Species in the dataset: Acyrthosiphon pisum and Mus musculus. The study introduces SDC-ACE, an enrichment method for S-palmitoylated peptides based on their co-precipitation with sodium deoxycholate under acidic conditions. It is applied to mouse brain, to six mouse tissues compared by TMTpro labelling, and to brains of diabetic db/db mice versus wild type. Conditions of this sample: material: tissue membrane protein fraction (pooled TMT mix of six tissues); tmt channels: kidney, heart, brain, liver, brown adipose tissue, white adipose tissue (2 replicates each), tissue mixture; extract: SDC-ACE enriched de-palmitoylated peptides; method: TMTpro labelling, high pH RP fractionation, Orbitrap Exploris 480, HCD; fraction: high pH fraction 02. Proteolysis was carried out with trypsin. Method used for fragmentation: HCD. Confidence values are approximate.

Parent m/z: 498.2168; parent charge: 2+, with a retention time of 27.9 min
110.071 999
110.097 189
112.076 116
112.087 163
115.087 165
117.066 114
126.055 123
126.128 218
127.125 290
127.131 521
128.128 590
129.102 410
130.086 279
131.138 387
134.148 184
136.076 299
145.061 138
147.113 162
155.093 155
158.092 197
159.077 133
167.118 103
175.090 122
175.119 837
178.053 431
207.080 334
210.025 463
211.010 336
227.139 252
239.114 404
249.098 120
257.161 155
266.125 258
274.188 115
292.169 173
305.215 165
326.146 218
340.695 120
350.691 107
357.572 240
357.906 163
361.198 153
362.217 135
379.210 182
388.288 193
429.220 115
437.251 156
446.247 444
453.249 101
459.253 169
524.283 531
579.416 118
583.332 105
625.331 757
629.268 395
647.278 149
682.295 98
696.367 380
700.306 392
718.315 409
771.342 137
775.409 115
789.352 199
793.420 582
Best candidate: THSYGTAAMG
Assignment confidence: confident
Formula: C41H62N12O15S
Intensity explained: 23%
Bonds covered: 5 of 9
Order not fixed by the main ion series: T1-H2, Y4-T6, M9-G10
Assigned peaks: {"immonium H": 110.071, "immonium Y": 136.076, "y2": 207.080, "b2": 239.114, "b3": 326.146, "b6-H2O": 629.268, "b6": 647.278, "b7-H2O": 700.306, "b7": 718.315, "b8-H2O": 771.342, "b8": 789.352}